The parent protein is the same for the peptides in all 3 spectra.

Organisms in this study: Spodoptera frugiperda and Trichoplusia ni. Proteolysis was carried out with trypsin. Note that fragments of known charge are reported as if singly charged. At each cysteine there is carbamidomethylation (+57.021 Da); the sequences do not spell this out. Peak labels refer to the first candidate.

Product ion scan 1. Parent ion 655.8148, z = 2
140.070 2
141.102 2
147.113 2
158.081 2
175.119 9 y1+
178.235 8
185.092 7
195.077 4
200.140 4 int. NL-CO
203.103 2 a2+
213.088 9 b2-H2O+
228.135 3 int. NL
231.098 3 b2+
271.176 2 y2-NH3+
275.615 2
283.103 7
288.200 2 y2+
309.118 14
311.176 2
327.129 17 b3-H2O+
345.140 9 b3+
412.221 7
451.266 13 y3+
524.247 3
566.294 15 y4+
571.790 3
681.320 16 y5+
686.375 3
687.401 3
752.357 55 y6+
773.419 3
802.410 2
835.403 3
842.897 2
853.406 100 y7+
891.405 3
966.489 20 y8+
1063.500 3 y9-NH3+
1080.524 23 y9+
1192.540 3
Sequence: ETNLTADDYIR [0.99]

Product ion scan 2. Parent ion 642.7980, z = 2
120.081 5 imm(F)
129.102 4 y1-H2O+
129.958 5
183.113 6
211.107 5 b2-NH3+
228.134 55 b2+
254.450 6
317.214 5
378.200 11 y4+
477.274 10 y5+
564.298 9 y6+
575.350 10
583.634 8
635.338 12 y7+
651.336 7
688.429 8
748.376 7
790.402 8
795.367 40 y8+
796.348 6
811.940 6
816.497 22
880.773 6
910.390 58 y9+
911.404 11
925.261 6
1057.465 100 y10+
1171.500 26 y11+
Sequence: INFDCASVGSSK [0.99]

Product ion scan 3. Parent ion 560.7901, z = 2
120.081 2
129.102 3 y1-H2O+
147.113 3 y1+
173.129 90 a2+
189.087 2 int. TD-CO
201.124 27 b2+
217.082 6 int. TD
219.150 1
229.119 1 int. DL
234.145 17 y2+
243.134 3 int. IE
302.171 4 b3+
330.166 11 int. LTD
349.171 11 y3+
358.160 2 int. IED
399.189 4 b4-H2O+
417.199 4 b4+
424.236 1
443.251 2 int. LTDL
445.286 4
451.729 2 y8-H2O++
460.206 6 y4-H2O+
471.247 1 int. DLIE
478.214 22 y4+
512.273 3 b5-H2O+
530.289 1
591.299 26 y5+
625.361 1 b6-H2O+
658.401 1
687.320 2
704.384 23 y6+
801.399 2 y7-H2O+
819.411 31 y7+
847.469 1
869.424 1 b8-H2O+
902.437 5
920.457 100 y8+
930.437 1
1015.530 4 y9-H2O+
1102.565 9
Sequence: SLTDLIEDSK [0.99]

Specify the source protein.
DALR anticodon-binding domain-containing protein 3 (LOC113499931, A0A7E5W758, Trichoplusia ni).

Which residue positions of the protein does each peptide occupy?
SLTDLIEDSK (75-84), ETNLTADDYIR (201-211), INFDCASVGSSK (262-273).

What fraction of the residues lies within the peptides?
Covered: 33 of 414 residues = 8%.